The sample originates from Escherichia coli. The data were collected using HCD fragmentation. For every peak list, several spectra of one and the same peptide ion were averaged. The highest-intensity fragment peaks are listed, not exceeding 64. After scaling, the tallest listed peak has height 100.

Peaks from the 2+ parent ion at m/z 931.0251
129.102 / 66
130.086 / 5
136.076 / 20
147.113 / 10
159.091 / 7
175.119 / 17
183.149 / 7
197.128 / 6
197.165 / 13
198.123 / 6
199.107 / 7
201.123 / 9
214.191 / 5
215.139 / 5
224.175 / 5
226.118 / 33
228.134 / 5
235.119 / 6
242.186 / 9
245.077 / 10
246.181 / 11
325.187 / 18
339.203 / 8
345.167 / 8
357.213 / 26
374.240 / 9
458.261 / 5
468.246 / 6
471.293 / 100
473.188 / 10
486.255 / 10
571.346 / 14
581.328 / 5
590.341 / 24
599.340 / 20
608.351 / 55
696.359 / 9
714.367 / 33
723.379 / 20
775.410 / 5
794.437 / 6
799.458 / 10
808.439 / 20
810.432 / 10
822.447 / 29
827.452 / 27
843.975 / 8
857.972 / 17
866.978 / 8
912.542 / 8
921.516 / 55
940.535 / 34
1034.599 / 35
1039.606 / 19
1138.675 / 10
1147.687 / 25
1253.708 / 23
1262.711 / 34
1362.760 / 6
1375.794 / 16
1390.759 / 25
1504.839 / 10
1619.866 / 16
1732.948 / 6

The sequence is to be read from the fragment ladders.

The neutral mass of the precursor (m/z 931.0251, 2+) is 1860.036 Da.

The y-ion series, read from the C-terminus, with a start of 19.018 (water plus a proton):
y1 147.113: +128.095 = K
y2 246.181: +99.068 = V
y3 374.240: +128.059 = Q
y4 471.293: +97.053 = P
y5 608.351: +137.058 = H
y6 723.379: +115.028 = D
y7 822.447: +99.068 = V
y8 921.516: +99.069 = V
y9 1034.599: +113.083 = L/I
y10 1147.687: +113.088 = L/I
y11 1262.711: +115.024 = D
y12 1375.794: +113.083 = L/I
y13 1504.839: +129.045 = E
y14 1619.866: +115.027 = D
y15 1732.948: +113.082 = L/I
Remaining mass between the last y ion and MH+: 128.09 = K

b series, read from the N-terminus, starting from a proton (1.007):
b2 242.186: +241.179 = a gap, perhaps K + L/I
b3 357.213: +115.027 = D
b4 486.255: +129.042 = E
b5 599.340: +113.085 = L/I
b6 714.367: +115.027 = D
b7 827.452: +113.085 = L/I
b8 940.535: +113.083 = L/I
b9 1039.606: +99.071 = V
b10 1138.675: +99.069 = V
b11 1253.708: +115.033 = D
b12 1390.759: +137.051 = H

KLDELDLIVVDHPQVK, calculated mass 1860.036 Da, is the peptide that was matched. The ladders do not distinguish L from I.

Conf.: 0.99
Fragment assignments: y4+ = 471.293 | y1-H2O+ = 129.102 | y8+ = 921.516 | y5+ = 608.351 | y9+ = 1034.599 | y11+ = 1262.711 | b8+ = 940.535 | internal-PQ = 226.118 | b6+ = 714.367 | y7+ = 822.447 | b7+ = 827.452 | b3+ = 357.213 | y10+ = 1147.687 | b12+ = 1390.759 | b11+ = 1253.708 | b14++ = 808.439 | y6+ = 723.379 | b5+ = 599.340 | b9+ = 1039.606 | internal-PQV = 325.187 | b15++ = 857.972 | y12+ = 1375.794 | y14+ = 1619.866 | a5+ = 571.346 | y2+ = 246.181 | b4+ = 486.255 | internal-DELD = 473.188 | y13+ = 1504.839 | a7+ = 799.458 | y1+ = 147.113 | internal-DE = 245.077 | y14++ = 810.432 | b10+ = 1138.675 | y3+ = 374.240 | b2+ = 242.186 | b6-H2O+ = 696.359 | b3-H2O+ = 339.203 | a8+ = 912.542 | y15++ = 866.978 | y15+ = 1732.948 | b4-H2O+ = 468.246 | internal-PQ-CO = 198.123 | internal-HP = 235.119 | a12+ = 1362.760 | b2-H2O+ = 224.175 | b5-H2O+ = 581.328 | a2+ = 214.191 | a4+ = 458.261 | internal-QV = 228.134 | y1-NH3+ = 130.086